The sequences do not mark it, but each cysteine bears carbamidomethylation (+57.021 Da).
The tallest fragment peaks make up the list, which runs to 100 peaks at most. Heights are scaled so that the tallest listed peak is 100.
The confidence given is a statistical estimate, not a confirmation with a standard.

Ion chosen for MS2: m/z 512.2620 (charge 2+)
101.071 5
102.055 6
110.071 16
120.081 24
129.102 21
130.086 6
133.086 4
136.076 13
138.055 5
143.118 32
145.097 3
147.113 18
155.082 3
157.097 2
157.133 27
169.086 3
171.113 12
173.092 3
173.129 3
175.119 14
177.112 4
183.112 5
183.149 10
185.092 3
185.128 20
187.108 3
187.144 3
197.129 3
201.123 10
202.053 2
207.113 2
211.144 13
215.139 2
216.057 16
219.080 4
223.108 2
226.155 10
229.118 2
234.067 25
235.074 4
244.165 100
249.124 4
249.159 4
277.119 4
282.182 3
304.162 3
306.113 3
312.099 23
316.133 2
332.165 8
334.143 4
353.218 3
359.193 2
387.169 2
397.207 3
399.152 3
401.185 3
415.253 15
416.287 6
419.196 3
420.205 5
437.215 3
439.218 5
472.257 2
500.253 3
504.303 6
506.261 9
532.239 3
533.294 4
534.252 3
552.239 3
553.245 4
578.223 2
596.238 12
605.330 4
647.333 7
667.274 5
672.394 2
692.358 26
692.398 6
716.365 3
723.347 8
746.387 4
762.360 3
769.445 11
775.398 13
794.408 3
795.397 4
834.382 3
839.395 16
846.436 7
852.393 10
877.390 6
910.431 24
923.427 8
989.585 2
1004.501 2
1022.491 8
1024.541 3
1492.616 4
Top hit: LAM[Oxidation]SVFDPK [near certain]
Modified residues: oxidation on M3; Chemical formula: C46H74N10O14S; Precursor mass error: -1.2 ppm; Intensity explained: 44%; Bonds covered: 8 of 8; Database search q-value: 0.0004; Measured neutral mass: 1022.509 Da; Residues whose order the peaks leave open: none
Ions assigned:
| m/z | ion |
|---|---|
| 120.081 | Imm-F |
| 129.102 | y1-H2O |
| 130.086 | y1-NH3 |
| 147.113 | y1 |
| 157.133 | a2 |
| 185.128 | b2 |
| 226.155 | y2-H2O |
| 244.165 | y2 |
| 306.113 | int(AM[Oxidation]S) |
| 316.133 | int(M[Oxidation]SV-H2O) |
| 332.165 | b3 |
| 334.143 | int(M[Oxidation]SV) |
| 359.193 | y3 |
| 401.185 | b4-H2O |
| 419.196 | b4 |
| 420.205 | y7++ |
| 500.253 | b5-H2O |
| 506.261 | y4 |
| 605.330 | y5 |
| 692.358 | y6 |
| 716.365 | b7-CH4SO |
| 775.398 | y7-CH4SO |
| 839.395 | y7 |
| 846.436 | y8-CH4SO |
| 910.431 | y8 |

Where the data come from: Taxon: Nicotiana benthamiana. Conditions of this sample: material: leaf nuclear fractions and isolated Cajal bodies; extract: fluorescence-activated sorted nuclei and particles, crosslink reversed; method: label-free, Orbitrap Exploris 480, top20 HCD; pooled peak list. Cleavage enzyme: trypsin. The software merged each recognised isotope cluster into one peak at charge 1.